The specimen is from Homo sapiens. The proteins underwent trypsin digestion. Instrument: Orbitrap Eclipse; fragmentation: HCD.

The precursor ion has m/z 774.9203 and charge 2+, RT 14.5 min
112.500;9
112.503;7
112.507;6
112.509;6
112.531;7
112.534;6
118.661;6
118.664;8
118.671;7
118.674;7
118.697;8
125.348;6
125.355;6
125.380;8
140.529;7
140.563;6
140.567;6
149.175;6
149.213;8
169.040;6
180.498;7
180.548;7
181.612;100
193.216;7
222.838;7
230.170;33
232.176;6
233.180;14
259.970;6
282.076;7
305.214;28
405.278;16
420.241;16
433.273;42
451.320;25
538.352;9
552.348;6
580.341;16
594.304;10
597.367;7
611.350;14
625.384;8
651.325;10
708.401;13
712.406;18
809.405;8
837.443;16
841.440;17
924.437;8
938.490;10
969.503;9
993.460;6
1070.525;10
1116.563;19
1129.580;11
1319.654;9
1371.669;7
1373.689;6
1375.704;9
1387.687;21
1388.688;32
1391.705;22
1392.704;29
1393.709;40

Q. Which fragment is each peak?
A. intact tag = 305.214, a1 = 405.278, b1 = 433.273, y1 = 451.320, a2 = 552.348, b2 = 580.341, y2 = 611.350, b3 = 708.401, b4 = 837.443, y4 = 841.440, b5 = 938.490, y5 = 969.503, y6 = 1116.563

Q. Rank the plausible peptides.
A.
  (+304.21)-QFQETC(+57.02)K(+304.21): near certain, 99%

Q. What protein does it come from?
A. Isoform 2 of Serine/threonine-protein kinase TAO2 (TAOK2, Q9UL54-2), residues 753 to 759.

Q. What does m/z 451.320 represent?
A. The signal at m/z 451.320 is annotated y1: the last residue (K), charge 1+.